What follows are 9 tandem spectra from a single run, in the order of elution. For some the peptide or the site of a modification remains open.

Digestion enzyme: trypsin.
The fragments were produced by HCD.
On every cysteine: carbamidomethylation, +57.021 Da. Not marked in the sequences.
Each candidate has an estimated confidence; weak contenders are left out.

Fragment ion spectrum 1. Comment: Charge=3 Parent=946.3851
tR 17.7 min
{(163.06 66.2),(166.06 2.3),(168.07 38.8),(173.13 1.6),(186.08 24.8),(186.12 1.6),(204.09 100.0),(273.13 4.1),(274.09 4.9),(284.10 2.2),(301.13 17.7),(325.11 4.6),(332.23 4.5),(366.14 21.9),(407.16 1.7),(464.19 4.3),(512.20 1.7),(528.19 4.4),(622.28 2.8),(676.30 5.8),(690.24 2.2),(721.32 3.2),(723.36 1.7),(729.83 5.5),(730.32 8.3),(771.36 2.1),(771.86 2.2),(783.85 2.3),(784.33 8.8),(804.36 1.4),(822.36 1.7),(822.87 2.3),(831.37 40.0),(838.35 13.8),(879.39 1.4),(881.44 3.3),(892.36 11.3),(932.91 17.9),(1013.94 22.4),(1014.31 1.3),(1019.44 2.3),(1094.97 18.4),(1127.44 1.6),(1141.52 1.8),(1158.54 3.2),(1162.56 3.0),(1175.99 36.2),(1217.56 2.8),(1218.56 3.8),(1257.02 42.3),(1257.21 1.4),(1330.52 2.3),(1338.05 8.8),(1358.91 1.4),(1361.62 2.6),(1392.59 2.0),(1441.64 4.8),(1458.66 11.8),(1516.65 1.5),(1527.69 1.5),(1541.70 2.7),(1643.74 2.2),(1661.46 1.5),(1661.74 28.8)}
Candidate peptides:
1. YHYNGTFEDGKK with an N-glycan of about 1378 Da, composition not settled, probability 90%
What each peak is:
332.23 → y3
723.36 → y6
881.44 → y8
1158.54 → y10
301.13 → b2
464.19 → b3
1127.44 → b9
273.13 → a2
168.07 → HexNAc-2H2O oxonium
186.08 → HexNAc-H2O oxonium
204.09 → HexNAc oxonium
366.14 → HexHexNAc oxonium
528.19 → Hex2HexNAc oxonium
622.28 → Y2(3+)
676.30 → Y3(3+)
729.83 → Y0(2+)
730.32 → Y4(3+)
784.33 → Y5(3+)
831.37 → Y1(2+)
932.91 → Y2(2+)
1013.94 → Y3(2+)
1094.97 → Y4(2+)
1175.99 → Y5(2+)
1458.66 → Y0
1661.74 → Y1
186.12 → internal GK

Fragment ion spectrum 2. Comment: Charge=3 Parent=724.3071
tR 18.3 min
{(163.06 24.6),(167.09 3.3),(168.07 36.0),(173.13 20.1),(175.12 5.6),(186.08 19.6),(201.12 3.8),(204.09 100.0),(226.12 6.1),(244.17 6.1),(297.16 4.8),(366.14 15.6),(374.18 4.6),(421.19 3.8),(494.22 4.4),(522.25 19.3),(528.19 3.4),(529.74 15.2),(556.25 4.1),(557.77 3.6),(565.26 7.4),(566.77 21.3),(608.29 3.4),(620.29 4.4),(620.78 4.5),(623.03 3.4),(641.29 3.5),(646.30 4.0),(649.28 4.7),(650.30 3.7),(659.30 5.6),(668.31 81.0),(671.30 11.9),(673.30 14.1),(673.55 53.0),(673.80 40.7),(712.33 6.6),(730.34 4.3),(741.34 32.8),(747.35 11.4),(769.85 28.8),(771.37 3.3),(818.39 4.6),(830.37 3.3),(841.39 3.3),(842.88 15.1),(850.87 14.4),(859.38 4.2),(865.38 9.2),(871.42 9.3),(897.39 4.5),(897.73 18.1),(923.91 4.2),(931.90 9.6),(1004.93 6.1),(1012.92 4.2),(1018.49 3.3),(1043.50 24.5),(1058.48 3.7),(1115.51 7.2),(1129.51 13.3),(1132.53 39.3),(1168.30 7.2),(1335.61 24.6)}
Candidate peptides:
1. N(+1038.38)FTVACQHR, probability 90%
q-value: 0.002
What each peak is:
175.12 → y1
671.30 → y5
871.42 → y7
1018.49 → y8
168.07 → HexNAc-2H2O oxonium
186.08 → HexNAc-H2O oxonium
204.09 → HexNAc oxonium
366.14 → HexHexNAc oxonium
528.19 → Hex2HexNAc oxonium
566.77 → Y0(2+)
668.31 → Y1(2+)
741.34 → Y1+Fuc(2+)
769.85 → Y2(2+)
842.88 → Y2+Fuc(2+)
850.87 → Y3(2+)
931.90 → Y4(2+)
1012.92 → Y5(2+)
1132.53 → Y0
1335.61 → Y1
173.13 → internal TV-CO
201.12 → internal TV

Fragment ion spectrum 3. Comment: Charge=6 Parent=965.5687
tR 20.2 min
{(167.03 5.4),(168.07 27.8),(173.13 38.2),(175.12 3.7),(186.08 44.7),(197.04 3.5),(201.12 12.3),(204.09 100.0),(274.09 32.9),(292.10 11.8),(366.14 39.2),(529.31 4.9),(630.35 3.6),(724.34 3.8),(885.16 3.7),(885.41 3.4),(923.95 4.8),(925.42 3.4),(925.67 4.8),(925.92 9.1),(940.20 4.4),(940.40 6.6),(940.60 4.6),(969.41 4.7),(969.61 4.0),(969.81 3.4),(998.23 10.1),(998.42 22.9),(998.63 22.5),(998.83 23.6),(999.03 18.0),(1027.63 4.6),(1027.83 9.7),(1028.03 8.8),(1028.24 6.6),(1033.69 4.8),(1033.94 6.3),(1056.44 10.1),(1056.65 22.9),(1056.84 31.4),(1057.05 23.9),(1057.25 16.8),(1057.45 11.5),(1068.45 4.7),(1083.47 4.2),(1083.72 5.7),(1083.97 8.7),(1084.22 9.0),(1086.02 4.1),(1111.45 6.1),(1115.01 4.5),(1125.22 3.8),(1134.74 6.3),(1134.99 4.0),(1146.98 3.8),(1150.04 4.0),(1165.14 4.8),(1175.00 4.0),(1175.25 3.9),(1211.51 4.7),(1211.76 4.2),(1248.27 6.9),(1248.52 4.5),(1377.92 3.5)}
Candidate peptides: none found

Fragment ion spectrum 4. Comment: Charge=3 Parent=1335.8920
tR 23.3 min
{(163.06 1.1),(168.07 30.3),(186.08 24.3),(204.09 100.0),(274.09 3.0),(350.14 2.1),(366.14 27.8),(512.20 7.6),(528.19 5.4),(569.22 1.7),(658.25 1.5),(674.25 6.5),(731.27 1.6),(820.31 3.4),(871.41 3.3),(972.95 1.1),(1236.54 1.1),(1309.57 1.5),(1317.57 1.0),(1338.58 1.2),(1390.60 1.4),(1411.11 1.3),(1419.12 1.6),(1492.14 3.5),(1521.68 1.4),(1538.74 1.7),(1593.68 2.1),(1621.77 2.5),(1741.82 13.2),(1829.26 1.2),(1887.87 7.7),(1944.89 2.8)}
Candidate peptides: none found

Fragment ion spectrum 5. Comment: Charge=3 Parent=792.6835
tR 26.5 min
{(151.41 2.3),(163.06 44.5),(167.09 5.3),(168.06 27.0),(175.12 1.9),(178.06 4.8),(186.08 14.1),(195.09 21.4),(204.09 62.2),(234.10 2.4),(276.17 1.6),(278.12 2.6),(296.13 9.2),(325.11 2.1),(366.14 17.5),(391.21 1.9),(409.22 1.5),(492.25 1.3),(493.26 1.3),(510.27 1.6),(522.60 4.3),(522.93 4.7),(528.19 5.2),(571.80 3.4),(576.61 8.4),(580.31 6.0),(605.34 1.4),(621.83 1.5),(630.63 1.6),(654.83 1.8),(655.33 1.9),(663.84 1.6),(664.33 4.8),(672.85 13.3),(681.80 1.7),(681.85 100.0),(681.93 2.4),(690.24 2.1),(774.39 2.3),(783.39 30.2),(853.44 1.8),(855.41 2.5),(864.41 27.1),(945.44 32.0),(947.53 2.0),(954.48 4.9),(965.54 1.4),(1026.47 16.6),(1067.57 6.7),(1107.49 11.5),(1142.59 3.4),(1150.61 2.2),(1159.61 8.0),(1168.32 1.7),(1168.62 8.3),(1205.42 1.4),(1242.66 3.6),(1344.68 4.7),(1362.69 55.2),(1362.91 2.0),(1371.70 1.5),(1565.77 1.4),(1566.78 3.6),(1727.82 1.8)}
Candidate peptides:
1. GHTLTLN(+1216.42)FTR, probability 90%
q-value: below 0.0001
What each peak is:
175.12 → y1
276.17 → y2
965.54 → y8
195.09 → b2
296.13 → b3
409.22 → b4
510.27 → b5
493.26 → b9(2+)
947.53 → y8-H2O
278.12 → b3-H2O
391.21 → b4-H2O
492.25 → b5-H2O
605.34 → b6-H2O
167.09 → a2
168.06 → HexNAc-2H2O oxonium
186.08 → HexNAc-H2O oxonium
204.09 → HexNAc oxonium
366.14 → HexHexNAc oxonium
522.60 → Y2(3+)
528.19 → Hex2HexNAc oxonium
576.61 → Y3(3+)
580.31 → Y0(2+)
630.63 → Y4(3+)
681.85 → Y1(2+)
783.39 → Y2(2+)
864.41 → Y3(2+)
945.44 → Y4(2+)
1026.47 → Y5(2+)
1159.61 → Y0
1362.69 → Y1
1565.77 → Y2
1727.82 → Y3
522.93 → Y2(3+)+i

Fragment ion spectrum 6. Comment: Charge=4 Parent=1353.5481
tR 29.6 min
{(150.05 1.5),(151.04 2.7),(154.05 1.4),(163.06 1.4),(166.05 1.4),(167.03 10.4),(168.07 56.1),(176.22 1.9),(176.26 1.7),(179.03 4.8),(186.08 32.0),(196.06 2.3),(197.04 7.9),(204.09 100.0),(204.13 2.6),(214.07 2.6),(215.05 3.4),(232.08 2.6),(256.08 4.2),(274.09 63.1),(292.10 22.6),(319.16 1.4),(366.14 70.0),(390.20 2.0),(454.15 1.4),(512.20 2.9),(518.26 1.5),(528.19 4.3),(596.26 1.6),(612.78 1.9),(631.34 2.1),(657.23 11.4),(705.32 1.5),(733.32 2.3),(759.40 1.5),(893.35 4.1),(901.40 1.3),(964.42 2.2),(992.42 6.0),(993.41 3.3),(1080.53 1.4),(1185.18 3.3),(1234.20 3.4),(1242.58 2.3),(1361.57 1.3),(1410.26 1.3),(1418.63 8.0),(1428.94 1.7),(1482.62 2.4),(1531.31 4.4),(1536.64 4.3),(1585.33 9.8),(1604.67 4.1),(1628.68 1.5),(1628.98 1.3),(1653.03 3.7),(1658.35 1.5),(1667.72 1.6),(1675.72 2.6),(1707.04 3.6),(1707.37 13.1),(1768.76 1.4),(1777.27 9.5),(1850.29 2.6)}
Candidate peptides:
1. LGCQHHCVPTLDGPTCYCN(+2059.73)SSFQLQADGK with an M+1 precursor, probability 90%
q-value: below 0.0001
What each peak is:
204.13 → y2
319.16 → y3
390.20 → y4
518.26 → y5
631.34 → y6
759.40 → y7
1080.53 → y10
596.26 → b5
733.32 → b6
893.35 → b7
992.42 → b8
1418.63 → b12
705.32 → a6
964.42 → a8
168.07 → HexNAc-2H2O oxonium
186.08 → HexNAc-H2O oxonium
204.09 → HexNAc oxonium
274.09 → NeuAc-H2O oxonium
292.10 → NeuAc oxonium
366.14 → HexHexNAc oxonium
512.20 → HexHexNAcFuc oxonium
528.19 → Hex2HexNAc oxonium
657.23 → HexHexNAcNeuAc oxonium
1185.18 → Y1(3+)
1675.72 → Y0(2+)
1777.27 → Y1(2+)
1850.29 → Y1+Fuc(2+)

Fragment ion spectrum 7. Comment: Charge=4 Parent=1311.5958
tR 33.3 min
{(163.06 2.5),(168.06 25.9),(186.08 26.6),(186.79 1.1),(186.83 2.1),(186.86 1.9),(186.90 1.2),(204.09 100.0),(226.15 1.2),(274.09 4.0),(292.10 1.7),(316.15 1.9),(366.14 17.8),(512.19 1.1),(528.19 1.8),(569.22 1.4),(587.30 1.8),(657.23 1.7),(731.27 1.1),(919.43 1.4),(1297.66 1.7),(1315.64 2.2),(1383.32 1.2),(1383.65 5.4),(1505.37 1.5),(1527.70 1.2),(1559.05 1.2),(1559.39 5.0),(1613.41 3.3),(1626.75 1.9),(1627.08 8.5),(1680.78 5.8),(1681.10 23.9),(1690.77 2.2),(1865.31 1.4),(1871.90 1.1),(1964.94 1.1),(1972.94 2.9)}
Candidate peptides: unassigned

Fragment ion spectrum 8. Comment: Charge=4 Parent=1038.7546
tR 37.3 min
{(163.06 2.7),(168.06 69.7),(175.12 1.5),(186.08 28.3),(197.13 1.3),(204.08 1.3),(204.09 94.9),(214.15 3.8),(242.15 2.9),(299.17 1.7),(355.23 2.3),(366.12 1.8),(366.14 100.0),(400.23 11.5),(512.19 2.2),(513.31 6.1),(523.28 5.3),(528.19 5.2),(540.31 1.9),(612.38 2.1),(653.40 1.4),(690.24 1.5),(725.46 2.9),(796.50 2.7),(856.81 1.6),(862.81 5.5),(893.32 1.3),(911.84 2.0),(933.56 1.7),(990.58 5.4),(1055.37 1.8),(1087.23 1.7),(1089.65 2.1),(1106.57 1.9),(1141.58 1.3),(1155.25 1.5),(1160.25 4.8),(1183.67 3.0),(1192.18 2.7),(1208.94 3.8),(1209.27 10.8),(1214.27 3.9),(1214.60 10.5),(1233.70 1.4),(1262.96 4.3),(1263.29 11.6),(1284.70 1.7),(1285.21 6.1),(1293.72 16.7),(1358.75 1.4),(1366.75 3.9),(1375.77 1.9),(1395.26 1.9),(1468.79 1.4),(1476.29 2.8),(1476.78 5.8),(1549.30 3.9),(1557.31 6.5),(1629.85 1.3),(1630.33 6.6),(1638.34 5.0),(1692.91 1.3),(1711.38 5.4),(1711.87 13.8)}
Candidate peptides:
1. QLINALQIN(+1768.64)NTAVGHALVLPAGR, probability 90%
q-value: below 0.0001
What each peak is:
175.12 → y1
400.23 → y4
513.31 → y5
612.38 → y6
725.46 → y7
796.50 → y8
933.56 → y9
990.58 → y10
1089.65 → y11
1375.77 → y14
242.15 → b2
355.23 → b3
540.31 → b5
653.40 → b6
1358.75 → y14-NH3
523.28 → b5-NH3
214.15 → a2
168.06 → HexNAc-2H2O oxonium
186.08 → HexNAc-H2O oxonium
204.09 → HexNAc oxonium
366.14 → HexHexNAc oxonium
512.19 → HexHexNAcFuc oxonium
528.19 → Hex2HexNAc oxonium
862.81 → Y1(3+)
1192.18 → Y0(2+)
1293.72 → Y1(2+)
1366.75 → Y1+Fuc(2+)
1395.26 → Y2(2+)
1476.29 → Y3(2+)
1557.31 → Y4(2+)
1638.34 → Y5(2+)
299.17 → internal INA
1476.78 → Y3(2+)+i

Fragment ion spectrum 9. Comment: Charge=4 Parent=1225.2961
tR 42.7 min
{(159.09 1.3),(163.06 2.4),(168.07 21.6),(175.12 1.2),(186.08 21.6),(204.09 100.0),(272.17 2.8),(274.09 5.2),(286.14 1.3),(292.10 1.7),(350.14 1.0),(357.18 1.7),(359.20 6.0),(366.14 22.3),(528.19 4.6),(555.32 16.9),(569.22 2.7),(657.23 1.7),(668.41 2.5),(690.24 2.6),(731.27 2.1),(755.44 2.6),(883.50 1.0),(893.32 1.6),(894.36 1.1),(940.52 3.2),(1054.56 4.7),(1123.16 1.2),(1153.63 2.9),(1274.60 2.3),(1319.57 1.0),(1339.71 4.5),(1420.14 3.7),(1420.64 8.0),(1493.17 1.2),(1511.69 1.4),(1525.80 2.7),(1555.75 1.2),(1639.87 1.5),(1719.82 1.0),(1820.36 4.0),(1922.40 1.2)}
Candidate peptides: unknown